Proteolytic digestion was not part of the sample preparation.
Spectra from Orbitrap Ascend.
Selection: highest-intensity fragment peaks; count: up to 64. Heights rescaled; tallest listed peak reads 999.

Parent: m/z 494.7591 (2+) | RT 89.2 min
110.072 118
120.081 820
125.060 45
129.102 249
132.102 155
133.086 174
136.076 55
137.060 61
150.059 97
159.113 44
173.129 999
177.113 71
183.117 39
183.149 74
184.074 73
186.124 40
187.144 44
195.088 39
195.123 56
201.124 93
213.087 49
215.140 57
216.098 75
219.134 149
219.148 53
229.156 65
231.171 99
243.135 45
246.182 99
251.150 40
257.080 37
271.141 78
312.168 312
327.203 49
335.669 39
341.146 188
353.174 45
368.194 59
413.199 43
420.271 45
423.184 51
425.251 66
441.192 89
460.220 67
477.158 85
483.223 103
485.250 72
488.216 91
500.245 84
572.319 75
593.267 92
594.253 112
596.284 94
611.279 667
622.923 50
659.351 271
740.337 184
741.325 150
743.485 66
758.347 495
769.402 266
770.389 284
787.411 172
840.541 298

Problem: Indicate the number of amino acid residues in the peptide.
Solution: Its length is 9 residues.

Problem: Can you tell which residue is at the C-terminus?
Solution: Leucine or isoleucine, L/I.

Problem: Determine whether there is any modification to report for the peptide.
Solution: The answer is no.

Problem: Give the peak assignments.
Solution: {"y1": 132.102, "y2": 231.171, "b3": 271.141, "b4": 368.194, "b5": 483.223, "b6": 611.279, "b7": 758.347, "b6-H2O": 593.267, "b6-NH3": 594.253, "b7-H2O": 740.337, "b7-NH3": 741.325, "internal PDQ": 341.146, "internal PDQF": 488.216, "F immonium": 120.081}

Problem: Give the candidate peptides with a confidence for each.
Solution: QAAPDQFVL
P(correct): 99%
Other possibilities: n/a

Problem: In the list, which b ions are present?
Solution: b3, b4, b5, b6 and b7.

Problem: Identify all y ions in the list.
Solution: y1 and y2.

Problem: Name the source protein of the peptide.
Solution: Sodium-dependent multivitamin transporter (SLC5A6, Q9Y289), residues 330 to 338.